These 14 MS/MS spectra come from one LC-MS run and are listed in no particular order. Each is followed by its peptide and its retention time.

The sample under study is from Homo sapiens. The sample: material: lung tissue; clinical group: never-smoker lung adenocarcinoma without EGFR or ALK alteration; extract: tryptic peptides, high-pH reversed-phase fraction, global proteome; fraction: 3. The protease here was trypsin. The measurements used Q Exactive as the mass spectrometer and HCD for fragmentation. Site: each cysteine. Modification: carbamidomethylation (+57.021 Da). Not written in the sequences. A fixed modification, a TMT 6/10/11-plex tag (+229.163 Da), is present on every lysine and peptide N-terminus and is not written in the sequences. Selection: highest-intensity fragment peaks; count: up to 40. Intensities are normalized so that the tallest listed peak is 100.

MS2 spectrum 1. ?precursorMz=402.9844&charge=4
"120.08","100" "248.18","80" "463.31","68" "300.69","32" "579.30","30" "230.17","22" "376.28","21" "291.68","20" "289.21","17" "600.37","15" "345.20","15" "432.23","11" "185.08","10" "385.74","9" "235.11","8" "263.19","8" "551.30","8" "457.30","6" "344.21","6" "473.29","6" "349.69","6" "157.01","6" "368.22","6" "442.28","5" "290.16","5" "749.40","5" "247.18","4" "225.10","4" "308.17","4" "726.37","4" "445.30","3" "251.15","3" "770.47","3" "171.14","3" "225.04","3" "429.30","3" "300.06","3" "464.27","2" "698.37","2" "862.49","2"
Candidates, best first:
  FSDFLGLHSK - 0.99
Matched peaks:
  376.28 y_1
  463.31 y_2
  600.37 y_3
  300.69 y_3²⁺
  770.47 y_5
  385.74 y_5²⁺
  442.28 y_6²⁺
  344.21 y_7³⁺
  464.27 b_2
  579.30 b_3
  726.37 b_4
  445.30 y_2-H2O
  291.68 y_3-H2O²⁺
  551.30 a_3
  698.37 a_4
  225.10 HS internal
  251.15 LH internal
  308.17 GLH internal
  120.08 F immonium
  230.17 cleaved tag
Eluted at 121.1 min

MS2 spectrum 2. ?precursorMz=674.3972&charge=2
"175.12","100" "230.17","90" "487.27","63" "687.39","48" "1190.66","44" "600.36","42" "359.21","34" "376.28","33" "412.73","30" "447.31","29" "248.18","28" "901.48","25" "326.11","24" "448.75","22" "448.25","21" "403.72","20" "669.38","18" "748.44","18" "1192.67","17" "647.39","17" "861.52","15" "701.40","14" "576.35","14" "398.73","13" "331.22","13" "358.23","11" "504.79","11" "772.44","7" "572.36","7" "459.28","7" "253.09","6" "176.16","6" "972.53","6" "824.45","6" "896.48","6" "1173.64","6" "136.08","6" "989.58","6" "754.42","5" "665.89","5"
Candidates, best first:
  EQLTAEAK - 0.99
Matched peaks:
  376.28 y_1
  447.31 y_2
  576.35 y_3
  647.39 y_4
  748.44 y_5
  861.52 y_6
  989.58 y_7
  359.21 b_1
  487.27 b_2
  600.36 b_3
  701.40 b_4
  772.44 b_5
  901.48 b_6
  972.53 b_7
  754.42 b_5-H2O
  331.22 a_1
  459.28 a_2
  572.36 a_3
  665.89 p-NH3²⁺
  230.17 cleaved tag
Eluted at 97.4 min

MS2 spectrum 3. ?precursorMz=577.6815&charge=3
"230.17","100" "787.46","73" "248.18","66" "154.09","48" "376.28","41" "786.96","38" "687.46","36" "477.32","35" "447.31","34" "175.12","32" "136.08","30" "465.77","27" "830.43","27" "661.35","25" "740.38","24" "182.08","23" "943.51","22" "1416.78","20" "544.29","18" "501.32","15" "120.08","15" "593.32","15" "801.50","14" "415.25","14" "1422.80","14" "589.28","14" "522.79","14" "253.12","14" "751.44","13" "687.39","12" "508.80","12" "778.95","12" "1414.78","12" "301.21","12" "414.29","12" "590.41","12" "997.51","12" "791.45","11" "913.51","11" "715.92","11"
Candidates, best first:
  ALSCLRNPLTK - 0.99
Matched peaks:
  376.28 y_1
  477.32 y_2
  590.41 y_3
  687.46 y_4
  801.50 y_5
  715.92 y_10²⁺
  301.21 b_1
  414.29 b_2
  501.32 b_3
  661.35 b_4
  465.77 b_6²⁺
  522.79 b_7²⁺
  913.51 b_6-NH3
  230.17 cleaved tag
Eluted at 129.6 min

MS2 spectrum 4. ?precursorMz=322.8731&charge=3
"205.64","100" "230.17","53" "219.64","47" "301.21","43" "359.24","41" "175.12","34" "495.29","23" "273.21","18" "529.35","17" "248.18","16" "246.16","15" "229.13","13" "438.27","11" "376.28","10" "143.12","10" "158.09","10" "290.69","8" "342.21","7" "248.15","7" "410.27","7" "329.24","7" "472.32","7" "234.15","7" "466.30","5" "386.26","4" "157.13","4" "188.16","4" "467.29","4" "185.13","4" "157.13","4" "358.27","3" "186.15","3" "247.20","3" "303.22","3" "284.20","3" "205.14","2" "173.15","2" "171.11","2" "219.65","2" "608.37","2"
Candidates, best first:
  AHGILAR - 0.99
Matched peaks:
  175.12 y_1
  246.16 y_2
  359.24 y_3
  472.32 y_4
  529.35 y_5
  301.21 b_1
  438.27 b_2
  219.64 b_2²⁺
  495.29 b_3
  248.15 b_3²⁺
  608.37 b_4
  158.09 y_1-NH3
  229.13 y_2-NH3
  342.21 y_3-NH3
  273.21 a_1
  410.27 a_2
  467.29 a_3
  143.12 GI-CO internal
  157.13 LA-CO internal
  171.11 GI internal
  185.13 LA internal
  284.20 GIL internal
  230.17 cleaved tag
Eluted at 72.2 min

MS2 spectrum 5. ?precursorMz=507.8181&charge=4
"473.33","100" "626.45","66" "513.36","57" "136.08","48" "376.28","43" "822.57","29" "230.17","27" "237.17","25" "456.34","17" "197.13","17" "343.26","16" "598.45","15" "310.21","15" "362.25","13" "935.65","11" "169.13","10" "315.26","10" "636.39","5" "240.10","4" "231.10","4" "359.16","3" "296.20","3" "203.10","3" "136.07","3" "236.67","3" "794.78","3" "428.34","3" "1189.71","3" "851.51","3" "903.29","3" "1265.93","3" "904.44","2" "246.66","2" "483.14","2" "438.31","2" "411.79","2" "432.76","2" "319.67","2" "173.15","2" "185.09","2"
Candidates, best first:
  ILGIPVIVTEQYPK - 0.99
Matched peaks:
  376.28 y_1
  473.33 y_2
  237.17 y_2²⁺
  636.39 y_3
  343.26 b_1
  456.34 b_2
  513.36 b_3
  626.45 b_4
  822.57 b_6
  935.65 b_7
  315.26 a_1
  428.34 a_2
  598.45 a_4
  169.13 PV-CO internal
  197.13 PV internal
  203.10 TE-CO internal
  231.10 TE internal
  310.21 IPV internal
  359.16 TEQ internal
  136.08 Y immonium
  230.17 cleaved tag
Eluted at 170.6 min

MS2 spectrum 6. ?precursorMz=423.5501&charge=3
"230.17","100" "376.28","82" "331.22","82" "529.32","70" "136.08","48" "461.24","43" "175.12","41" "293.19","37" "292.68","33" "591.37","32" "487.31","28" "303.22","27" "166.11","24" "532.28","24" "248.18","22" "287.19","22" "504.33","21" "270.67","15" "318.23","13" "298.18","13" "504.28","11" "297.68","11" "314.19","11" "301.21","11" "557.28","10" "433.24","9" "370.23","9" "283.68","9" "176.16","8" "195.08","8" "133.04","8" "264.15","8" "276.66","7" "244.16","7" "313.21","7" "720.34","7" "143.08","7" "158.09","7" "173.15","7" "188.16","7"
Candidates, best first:
  ACAYQDRR - 0.98
Matched peaks:
  175.12 y_1
  331.22 y_2
  166.11 y_2²⁺
  301.21 b_1
  461.24 b_2
  532.28 b_3
  158.09 y_1-NH3
  313.21 y_2-H2O
  314.19 y_2-NH3
  557.28 y_4-NH3
  720.34 y_5-NH3
  433.24 a_2
  504.28 a_3
  133.04 C(cam) immonium
  136.08 Y immonium
  230.17 cleaved tag
Eluted at 57.8 min

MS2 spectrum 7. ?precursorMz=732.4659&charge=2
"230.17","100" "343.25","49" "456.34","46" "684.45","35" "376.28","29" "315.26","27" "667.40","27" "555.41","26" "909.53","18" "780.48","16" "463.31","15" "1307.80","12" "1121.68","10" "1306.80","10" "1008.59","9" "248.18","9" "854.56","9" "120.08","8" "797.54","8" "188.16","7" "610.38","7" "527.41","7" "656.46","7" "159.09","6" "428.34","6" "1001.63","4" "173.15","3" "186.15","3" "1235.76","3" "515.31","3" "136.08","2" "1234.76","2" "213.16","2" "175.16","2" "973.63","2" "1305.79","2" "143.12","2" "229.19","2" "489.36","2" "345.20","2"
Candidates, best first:
  LLVELGFSK - 0.99
Matched peaks:
  376.28 y_1
  463.31 y_2
  610.38 y_3
  667.40 y_4
  780.48 y_5
  909.53 y_6
  1008.59 y_7
  1121.68 y_8
  343.25 b_1
  456.34 b_2
  555.41 b_3
  684.45 b_4
  797.54 b_5
  854.56 b_6
  1001.63 b_7
  315.26 a_1
  428.34 a_2
  527.41 a_3
  656.46 a_4
  973.63 a_7
  213.16 LV internal
  120.08 F immonium
  230.17 cleaved tag
Eluted at 169.1 min

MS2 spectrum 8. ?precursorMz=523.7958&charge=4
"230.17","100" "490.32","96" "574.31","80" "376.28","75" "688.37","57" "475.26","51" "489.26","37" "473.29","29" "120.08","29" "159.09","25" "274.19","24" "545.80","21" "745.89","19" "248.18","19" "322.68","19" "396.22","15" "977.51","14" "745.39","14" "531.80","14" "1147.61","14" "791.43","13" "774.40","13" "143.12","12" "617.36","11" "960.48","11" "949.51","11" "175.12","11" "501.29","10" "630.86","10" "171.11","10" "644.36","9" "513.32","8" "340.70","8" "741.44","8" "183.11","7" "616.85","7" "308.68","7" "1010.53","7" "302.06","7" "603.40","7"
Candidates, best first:
  REEFWLGLDNLNK - 0.99
Matched peaks:
  376.28 y_1
  490.32 y_2
  603.40 y_3
  644.36 b_3
  322.68 b_3²⁺
  791.43 b_4
  396.22 b_4²⁺
  977.51 b_5
  489.26 b_5²⁺
  545.80 b_6²⁺
  1147.61 b_7
  574.31 b_7²⁺
  630.86 b_8²⁺
  688.37 b_9²⁺
  745.39 b_10²⁺
  473.29 y_2-NH3
  774.40 b_4-NH3
  960.48 b_5-NH3
  949.51 a_5
  143.12 LG-CO internal
  171.11 LG internal
  120.08 F immonium
  159.09 W immonium
  230.17 cleaved tag
  745.89 b_10²⁺ isotope
Eluted at 155.5 min

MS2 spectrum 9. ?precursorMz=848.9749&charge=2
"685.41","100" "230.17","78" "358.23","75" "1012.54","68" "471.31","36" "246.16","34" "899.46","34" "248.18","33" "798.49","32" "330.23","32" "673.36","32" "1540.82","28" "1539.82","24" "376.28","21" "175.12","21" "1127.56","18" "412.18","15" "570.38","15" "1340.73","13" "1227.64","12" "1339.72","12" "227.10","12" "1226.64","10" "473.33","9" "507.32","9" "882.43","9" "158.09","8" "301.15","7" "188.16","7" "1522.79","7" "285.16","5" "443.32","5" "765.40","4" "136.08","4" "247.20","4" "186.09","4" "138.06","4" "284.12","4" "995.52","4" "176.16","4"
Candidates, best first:
  QLVDIPEGQLEAR - 0.99
Matched peaks:
  175.12 y_1
  246.16 y_2
  673.36 y_6
  899.46 y_8
  1012.54 y_9
  1127.56 y_10
  1226.64 y_11
  1339.72 y_12
  358.23 b_1
  471.31 b_2
  570.38 b_3
  685.41 b_4
  798.49 b_5
  158.09 y_1-NH3
  882.43 y_8-NH3
  995.52 y_9-NH3
  330.23 a_1
  443.32 a_2
  186.09 GQ internal
  227.10 PE internal
  284.12 PEG internal
  412.18 PEGQ internal
  230.17 cleaved tag
  1227.64 y_11 isotope
  1340.73 y_12 isotope
Eluted at 141.5 min

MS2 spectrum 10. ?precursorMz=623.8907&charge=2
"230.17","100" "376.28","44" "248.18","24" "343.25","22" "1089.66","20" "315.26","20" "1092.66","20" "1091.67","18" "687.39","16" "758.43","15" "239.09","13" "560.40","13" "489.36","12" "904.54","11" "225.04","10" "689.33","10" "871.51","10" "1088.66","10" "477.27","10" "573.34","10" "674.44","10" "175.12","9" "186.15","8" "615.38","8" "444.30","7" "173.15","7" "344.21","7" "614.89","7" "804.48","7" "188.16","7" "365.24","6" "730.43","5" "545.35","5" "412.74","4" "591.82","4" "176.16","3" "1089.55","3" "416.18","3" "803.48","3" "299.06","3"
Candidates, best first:
  LTENAIK - 0.99
Matched peaks:
  376.28 y_1
  489.36 y_2
  560.40 y_3
  674.44 y_4
  803.48 y_5
  904.54 y_6
  343.25 b_1
  444.30 b_2
  573.34 b_3
  687.39 b_4
  758.43 b_5
  871.51 b_6
  315.26 a_1
  545.35 a_3
  730.43 a_5
  614.89 p-H2O²⁺
  615.38 p-NH3²⁺
  416.18 TENA internal
  230.17 cleaved tag
Eluted at 112.5 min

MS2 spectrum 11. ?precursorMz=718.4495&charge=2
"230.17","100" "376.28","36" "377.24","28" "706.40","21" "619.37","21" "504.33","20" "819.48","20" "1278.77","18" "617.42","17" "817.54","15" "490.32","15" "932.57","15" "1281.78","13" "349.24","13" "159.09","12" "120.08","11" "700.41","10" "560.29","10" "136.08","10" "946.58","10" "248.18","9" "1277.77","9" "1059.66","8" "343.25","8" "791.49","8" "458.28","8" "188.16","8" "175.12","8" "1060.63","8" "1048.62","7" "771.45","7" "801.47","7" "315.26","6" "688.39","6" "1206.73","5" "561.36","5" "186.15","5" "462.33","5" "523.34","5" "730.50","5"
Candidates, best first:
  FLESLLQK - 0.99
Matched peaks:
  376.28 y_1
  504.33 y_2
  617.42 y_3
  730.50 y_4
  817.54 y_5
  946.58 y_6
  1059.66 y_7
  377.24 b_1
  490.32 b_2
  619.37 b_3
  706.40 b_4
  819.48 b_5
  932.57 b_6
  1060.63 b_7
  688.39 b_4-H2O
  801.47 b_5-H2O
  349.24 a_1
  462.33 a_2
  791.49 a_5
  120.08 F immonium
  230.17 cleaved tag
Eluted at 168.5 min

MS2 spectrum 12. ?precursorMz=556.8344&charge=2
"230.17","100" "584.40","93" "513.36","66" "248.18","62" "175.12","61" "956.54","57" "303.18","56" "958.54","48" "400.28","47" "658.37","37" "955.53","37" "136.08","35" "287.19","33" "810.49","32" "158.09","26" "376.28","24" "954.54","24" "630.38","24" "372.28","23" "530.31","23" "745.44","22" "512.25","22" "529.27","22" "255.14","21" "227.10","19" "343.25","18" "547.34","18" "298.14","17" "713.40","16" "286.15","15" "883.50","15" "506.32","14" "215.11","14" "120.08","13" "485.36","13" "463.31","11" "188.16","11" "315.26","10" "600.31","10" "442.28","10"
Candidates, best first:
  GLLAPEAGR - 0.99
Matched peaks:
  175.12 y_1
  303.18 y_3
  529.27 y_5
  600.31 y_6
  713.40 y_7
  287.19 b_1
  400.28 b_2
  513.36 b_3
  584.40 b_4
  810.49 b_6
  158.09 y_1-NH3
  215.11 y_2-NH3
  286.15 y_3-NH3
  512.25 y_5-NH3
  372.28 a_2
  485.36 a_3
  227.10 PE internal
  298.14 APE internal
  230.17 cleaved tag
Eluted at 109.6 min

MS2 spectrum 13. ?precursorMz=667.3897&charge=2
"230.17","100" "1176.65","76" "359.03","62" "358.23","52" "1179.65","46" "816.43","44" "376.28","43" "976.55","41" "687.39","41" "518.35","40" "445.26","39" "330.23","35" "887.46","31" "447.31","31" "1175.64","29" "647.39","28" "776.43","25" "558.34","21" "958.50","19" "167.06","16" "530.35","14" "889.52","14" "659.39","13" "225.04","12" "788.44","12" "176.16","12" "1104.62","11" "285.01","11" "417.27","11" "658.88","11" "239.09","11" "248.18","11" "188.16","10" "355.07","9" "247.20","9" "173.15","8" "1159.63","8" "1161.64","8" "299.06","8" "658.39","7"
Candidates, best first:
  QSLEEAAK - 0.99
Matched peaks:
  376.28 y_1
  447.31 y_2
  518.35 y_3
  647.39 y_4
  776.43 y_5
  889.52 y_6
  976.55 y_7
  358.23 b_1
  445.26 b_2
  558.34 b_3
  687.39 b_4
  816.43 b_5
  887.46 b_6
  958.50 b_7
  330.23 a_1
  417.27 a_2
  530.35 a_3
  659.39 a_4
  788.44 a_5
  658.39 p-H2O²⁺
  658.88 p-NH3²⁺
  230.17 cleaved tag
Eluted at 96.5 min

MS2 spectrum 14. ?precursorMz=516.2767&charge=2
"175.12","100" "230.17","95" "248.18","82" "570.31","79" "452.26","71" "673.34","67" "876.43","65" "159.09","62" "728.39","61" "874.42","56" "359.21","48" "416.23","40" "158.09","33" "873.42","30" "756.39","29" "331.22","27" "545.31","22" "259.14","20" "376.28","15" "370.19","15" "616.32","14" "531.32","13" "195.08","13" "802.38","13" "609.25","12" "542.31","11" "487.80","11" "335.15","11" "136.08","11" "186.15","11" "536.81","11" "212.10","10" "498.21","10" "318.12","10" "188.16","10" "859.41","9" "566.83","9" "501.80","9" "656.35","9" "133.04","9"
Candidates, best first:
  EGPGWTR - 0.99
Matched peaks:
  175.12 y_1
  616.32 y_5
  673.34 y_6
  359.21 b_1
  416.23 b_2
  570.31 b_4
  756.39 b_5
  158.09 y_1-NH3
  259.14 y_2-NH3
  331.22 a_1
  542.31 a_4
  728.39 a_5
  212.10 GPG internal
  159.09 W immonium
  230.17 cleaved tag
Eluted at 89.2 min